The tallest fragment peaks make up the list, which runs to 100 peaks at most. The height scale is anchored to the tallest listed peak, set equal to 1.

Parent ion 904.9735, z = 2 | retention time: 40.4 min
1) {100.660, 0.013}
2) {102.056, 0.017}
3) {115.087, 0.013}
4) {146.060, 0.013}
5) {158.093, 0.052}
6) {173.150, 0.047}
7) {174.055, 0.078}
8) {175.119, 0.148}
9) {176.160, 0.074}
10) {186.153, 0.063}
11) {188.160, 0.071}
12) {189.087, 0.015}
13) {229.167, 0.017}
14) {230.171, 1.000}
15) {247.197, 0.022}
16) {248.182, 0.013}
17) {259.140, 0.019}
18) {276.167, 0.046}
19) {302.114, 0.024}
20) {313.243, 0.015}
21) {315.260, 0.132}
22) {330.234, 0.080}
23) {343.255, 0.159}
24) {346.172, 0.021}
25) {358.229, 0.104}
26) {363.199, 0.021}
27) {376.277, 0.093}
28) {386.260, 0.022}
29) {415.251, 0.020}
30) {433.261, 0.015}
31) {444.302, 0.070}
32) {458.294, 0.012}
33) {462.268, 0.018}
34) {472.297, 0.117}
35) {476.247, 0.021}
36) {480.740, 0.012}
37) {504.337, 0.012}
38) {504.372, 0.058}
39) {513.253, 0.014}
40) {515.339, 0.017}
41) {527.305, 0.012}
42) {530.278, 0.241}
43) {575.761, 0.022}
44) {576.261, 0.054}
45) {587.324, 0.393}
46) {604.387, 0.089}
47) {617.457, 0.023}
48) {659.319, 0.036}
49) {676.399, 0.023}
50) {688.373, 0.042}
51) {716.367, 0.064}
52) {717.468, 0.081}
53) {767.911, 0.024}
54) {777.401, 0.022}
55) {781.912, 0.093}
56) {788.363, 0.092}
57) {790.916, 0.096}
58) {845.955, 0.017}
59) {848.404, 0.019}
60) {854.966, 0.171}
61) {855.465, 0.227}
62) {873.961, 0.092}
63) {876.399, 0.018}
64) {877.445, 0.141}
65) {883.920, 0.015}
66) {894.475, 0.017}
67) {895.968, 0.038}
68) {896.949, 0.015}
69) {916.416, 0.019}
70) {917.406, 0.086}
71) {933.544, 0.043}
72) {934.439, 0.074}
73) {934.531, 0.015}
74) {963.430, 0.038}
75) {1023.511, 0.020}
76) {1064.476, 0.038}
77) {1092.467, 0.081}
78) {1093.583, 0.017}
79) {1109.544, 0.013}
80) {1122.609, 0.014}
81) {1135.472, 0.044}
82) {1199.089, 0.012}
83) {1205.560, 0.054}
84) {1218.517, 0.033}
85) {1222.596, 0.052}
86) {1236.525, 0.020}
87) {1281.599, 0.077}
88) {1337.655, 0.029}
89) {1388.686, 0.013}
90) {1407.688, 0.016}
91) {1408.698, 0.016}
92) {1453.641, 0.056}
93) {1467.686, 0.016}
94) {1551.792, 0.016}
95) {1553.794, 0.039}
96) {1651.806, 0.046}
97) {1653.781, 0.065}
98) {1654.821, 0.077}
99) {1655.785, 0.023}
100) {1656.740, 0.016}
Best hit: [+229.1629]-LEDEC[+57.0215]SELK[+100.0160]K[+229.1629], probability 90%
Mods: a TMT 6/10/11-plex tag on the N-terminus, carbamidomethylation on C5, succinylation on K9 and a TMT 6/10/11-plex tag on K10; Molecular formula: C71[13C]8H131N15[15N]2O28S; Theoretical neutral mass: 1807.9279 Da; Precursor mass error: +2.5 ppm; Intensity explained: 43%; Bonds covered: 9 of 9; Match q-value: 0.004; Measured neutral mass: 1807.932 Da; Residues whose order the peaks leave open: none
Annotation: {"102.056": "immonium E", "230.171": "cleaved tag", "315.260": "a1", "343.255": "b1", "376.277": "y1", "444.302": "a2", "472.297": "b2", "587.324": "b3", "604.387": "y2", "688.373": "a4", "716.367": "b4", "717.468": "y3", "848.404": "a5", "876.399": "b5", "895.968": "precursor-H2O(2+)", "933.544": "y5", "963.430": "b6", "1064.476": "a7", "1092.467": "b7", "1093.583": "y6", "1205.560": "b8", "1337.655": "y8"}

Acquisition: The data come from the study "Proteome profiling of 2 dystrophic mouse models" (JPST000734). The sample under study is from Mus musculus. The sample: strain: C57BL/6 background; material: tibialis anterior muscle; health: mixed: healthy and Duchenne muscular dystrophy models; time: 80 weeks of age; multiplexed genotypes: wild type, mdx, mdx52 (3 mice each); fraction: IEF fraction 02. The protease used was trypsin. The measurements used Q Exactive as the mass spectrometer and HCD for fragmentation.